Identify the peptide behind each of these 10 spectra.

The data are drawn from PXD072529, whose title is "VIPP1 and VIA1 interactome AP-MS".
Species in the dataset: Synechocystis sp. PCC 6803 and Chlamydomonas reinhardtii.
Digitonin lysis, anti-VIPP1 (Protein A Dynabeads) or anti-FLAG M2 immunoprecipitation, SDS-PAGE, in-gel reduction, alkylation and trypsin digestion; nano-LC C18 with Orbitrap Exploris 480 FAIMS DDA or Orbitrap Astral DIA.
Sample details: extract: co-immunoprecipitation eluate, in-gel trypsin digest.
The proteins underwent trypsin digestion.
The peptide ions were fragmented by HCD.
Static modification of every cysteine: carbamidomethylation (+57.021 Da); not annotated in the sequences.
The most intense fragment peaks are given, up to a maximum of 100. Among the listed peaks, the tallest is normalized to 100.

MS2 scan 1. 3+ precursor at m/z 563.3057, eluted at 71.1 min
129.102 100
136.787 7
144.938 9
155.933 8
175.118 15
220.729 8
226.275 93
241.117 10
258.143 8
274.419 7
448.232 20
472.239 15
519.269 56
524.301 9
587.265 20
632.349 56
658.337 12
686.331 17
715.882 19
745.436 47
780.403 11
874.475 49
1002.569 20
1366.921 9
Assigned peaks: 175.12 -> y1 +R; 448.23 -> y3 +IC; 519.27 -> y4 +A; 632.35 -> y5 +L; 745.44 -> y6 +L; 874.48 -> y7 +E; 1002.57 -> y8 +K; 715.88 -> y12++; 780.40 -> y13++ +E; 258.14 -> b2 +KE; 472.24 -> b4 +VD; 587.27 -> b5 +D; 686.33 -> b6 +V; 241.12 -> b2-NH3; 658.34 -> a6
Best match: KEVDDVKELLAICR (99%)
Modifications: only the fixed ones
Intensity explained: 60%
Source protein: Coatomer subunit alpha (CHLRE_13g565850v5, A0A2K3CZA0)
Species: Chlamydomonas reinhardtii

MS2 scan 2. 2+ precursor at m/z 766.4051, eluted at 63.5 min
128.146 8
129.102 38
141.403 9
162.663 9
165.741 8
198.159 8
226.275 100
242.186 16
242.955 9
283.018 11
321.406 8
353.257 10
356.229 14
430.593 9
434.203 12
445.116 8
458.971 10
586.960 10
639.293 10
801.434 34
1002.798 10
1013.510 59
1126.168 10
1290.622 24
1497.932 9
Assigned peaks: 801.43 -> y7; 1013.51 -> y9 +PD; 1290.62 -> y11 +NY; 242.19 -> b2 +LK; 356.23 -> b3 +N; 129.10 -> y1-H2O; 639.29 -> int(PDPTEV)
Best match: LKNYPDPTEVLDK (90%)
Modifications: none
Intensity explained: 43%
Source protein: isoleucine--tRNA ligase (CHLRE_16g651750v5, A8J9F3)
Species: Chlamydomonas reinhardtii

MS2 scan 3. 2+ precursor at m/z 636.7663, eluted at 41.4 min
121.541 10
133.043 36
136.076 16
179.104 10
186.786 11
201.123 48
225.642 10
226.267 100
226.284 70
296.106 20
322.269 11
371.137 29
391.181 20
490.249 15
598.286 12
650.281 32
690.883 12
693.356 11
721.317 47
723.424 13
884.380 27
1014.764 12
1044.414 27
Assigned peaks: 391.18 -> y3 +DEK; 490.25 -> y4 +V; 650.28 -> y5 +C; 721.32 -> y6 +A; 884.38 -> y7 +Y; 1044.41 -> y8 +C; 371.14 -> b3-H2O; 201.12 -> a2; 133.04 -> imm. C(cam); 136.08 -> imm. Y
Best match: EVCYACVDEK (99%)
Modifications: only the fixed ones
Intensity explained: 49%
Source protein: Clathrin heavy chain (CHLRE_02g101400v5, A0A2K3E2B8)
Species: Chlamydomonas reinhardtii

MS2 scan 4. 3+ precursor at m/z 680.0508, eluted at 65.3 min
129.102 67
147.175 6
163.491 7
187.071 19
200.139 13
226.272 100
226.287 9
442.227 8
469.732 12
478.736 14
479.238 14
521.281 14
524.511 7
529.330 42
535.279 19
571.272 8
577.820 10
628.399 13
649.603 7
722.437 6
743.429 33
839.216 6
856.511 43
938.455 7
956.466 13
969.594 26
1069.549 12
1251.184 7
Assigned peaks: 529.33 -> y5; 628.40 -> y6 +V; 743.43 -> y7 +D; 856.51 -> y8 +I; 969.59 -> y9 +I; 187.07 -> b2 +GE; 956.47 -> b9; 478.74 -> b9++; 1069.55 -> b10 +I; 535.28 -> b10++; 129.10 -> y1-H2O; 938.46 -> b9-H2O; 469.73 -> b9-H2O++; 200.14 -> int(AK); 442.23 -> int(KPTD); 571.27 -> int(PTDKE); 479.24 -> b9++ isotope
Best match: GEAKPTDKEIIIDVPLATK (90%)
Modifications: none
Intensity explained: 67%
Source protein: Photosystem I reaction center subunit III, chloroplastic (PSAF, P12356)
Species: Chlamydomonas reinhardtii

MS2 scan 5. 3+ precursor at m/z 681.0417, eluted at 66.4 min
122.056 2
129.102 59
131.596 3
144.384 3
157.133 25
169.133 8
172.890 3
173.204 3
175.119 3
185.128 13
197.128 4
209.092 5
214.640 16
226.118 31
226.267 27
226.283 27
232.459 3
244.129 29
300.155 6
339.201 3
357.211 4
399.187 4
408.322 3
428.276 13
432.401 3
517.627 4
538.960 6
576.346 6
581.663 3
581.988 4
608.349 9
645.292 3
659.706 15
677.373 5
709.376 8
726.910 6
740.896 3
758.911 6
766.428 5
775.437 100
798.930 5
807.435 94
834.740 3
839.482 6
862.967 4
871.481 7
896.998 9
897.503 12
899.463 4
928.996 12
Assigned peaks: 175.12 -> y1 +R; 428.28 -> y3 +RP; 214.64 -> y3++; 608.35 -> y10++; 709.38 -> y12++ +SD; 758.91 -> y13++ +V; 871.48 -> y15++ +KP; 929.00 -> y16++ +D; 185.13 -> b2 +AL; 300.16 -> b3 +D; 576.35 -> y10-CH4SO++; 677.37 -> y12-CH4SO++; 726.91 -> y13-CH4SO++; 798.93 -> y14-NH3++; 839.48 -> y15-CH4SO++; 862.97 -> y15-NH3++; 897.00 -> y16-CH4SO++; 157.13 -> a2; 659.71 -> prec-CH4SO+++; 357.21 -> int(LDK); 399.19 -> int(PVSD); 897.50 -> y16-CH4SO++ isotope
Best match: ALDKPVSDVTVLM(+15.99)LDRPR (90%)
Modifications: oxidation on M13
Intensity explained: 30%

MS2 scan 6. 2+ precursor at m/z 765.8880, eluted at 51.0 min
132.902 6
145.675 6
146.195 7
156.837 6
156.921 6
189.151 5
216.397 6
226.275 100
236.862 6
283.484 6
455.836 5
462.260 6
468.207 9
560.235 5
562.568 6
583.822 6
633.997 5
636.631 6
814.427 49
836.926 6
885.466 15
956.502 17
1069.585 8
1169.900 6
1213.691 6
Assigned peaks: 814.43 -> y8; 885.47 -> y9 +A; 956.50 -> y10 +A; 1069.59 -> y11 +L; 468.21 -> int(PPSAD)
Best match: SDGTTLAAPPSADTVK (90%)
Modifications: none
Intensity explained: 32%
Source protein: VWFA domain-containing protein (CHLRE_13g589450v5, A0A2K3D0Z6)
Species: Chlamydomonas reinhardtii

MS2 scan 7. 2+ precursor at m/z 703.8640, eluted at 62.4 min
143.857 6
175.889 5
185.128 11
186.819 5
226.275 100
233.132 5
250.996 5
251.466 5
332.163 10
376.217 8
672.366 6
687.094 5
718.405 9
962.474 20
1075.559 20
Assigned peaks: 376.22 -> y4; 718.41 -> y7 +TLQ; 962.47 -> y9 +DE; 1075.56 -> y10 +L; 185.13 -> b2 +LA; 332.16 -> b3 +M(+15.99)
Best match: LAM(+15.99)LDETLQASAK (90%)
Modifications: oxidation on M3
Intensity explained: 36%
Source protein: Uncharacterized protein (CHLRE_03g184050v5, A0A2K3DXZ3)
Species: Chlamydomonas reinhardtii

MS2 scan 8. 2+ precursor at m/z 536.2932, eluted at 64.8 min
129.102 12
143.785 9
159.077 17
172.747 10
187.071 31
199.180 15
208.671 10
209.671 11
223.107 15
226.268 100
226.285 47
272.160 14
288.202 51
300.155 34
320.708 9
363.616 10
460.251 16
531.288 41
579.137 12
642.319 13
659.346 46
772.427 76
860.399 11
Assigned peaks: 288.20 -> y2 +LR; 460.25 -> y4 +GD; 531.29 -> y5 +A; 659.35 -> y6 +Q; 772.43 -> y7 +I; 187.07 -> b2 +DA; 300.16 -> b3 +I; 642.32 -> y6-NH3; 159.08 -> a2; 272.16 -> a3
Best match: DAIIQAGDLR (99%)
Modifications: none
Intensity explained: 55%
Source protein: Phosphodiesterase (CHLRE_07g342350v5, A0A2K3DKM3)
Species: Chlamydomonas reinhardtii

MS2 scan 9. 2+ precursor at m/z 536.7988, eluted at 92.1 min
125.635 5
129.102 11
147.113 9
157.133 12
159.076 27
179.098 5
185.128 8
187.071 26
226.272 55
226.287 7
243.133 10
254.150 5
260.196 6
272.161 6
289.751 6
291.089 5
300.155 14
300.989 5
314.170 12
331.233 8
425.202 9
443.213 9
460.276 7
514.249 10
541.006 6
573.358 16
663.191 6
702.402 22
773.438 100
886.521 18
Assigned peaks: 147.11 -> y1 +K; 260.20 -> y2 +L; 331.23 -> y3 +A; 460.28 -> y4 +E; 573.36 -> y5 +L; 702.40 -> y6 +E; 773.44 -> y7 +A; 886.52 -> y8 +I; 187.07 -> b2 +DA; 300.16 -> b3 +I; 129.10 -> y1-H2O; 159.08 -> a2; 272.16 -> a3; 157.13 -> int(AI-CO); 185.13 -> int(AI); 243.13 -> int(EL); 314.17 -> int(IAE); 443.21 -> int(AELE)
Best match: DAIAELEALK (99%)
Modifications: none
Intensity explained: 72%
Source protein: Uncharacterized protein (CHLRE_13g581600v5, A8HTX7)
Species: Chlamydomonas reinhardtii

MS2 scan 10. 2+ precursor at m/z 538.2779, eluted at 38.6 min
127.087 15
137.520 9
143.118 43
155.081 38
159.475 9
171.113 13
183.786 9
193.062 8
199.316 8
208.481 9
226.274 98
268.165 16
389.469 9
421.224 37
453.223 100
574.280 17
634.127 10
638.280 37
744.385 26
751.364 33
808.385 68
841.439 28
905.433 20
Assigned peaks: 638.28 -> y6; 751.36 -> y7 +L; 808.39 -> y8 +G; 905.43 -> y9 +P; 453.22 -> y9++; 171.11 -> b2 +AV; 268.17 -> b3 +P; 574.28 -> y6-CH4SO; 744.39 -> y8-CH4SO; 841.44 -> y9-CH4SO; 421.22 -> y9-CH4SO++; 143.12 -> a2; 127.09 -> int(PG-CO); 155.08 -> int(PG)
Best match: AVPGLSAM(+15.99)ADK (90%)
Modifications: oxidation on M8
Intensity explained: 74%
Source protein: Uncharacterized protein (CHLRE_09g415550v5, A8J4Z4)
Species: Chlamydomonas reinhardtii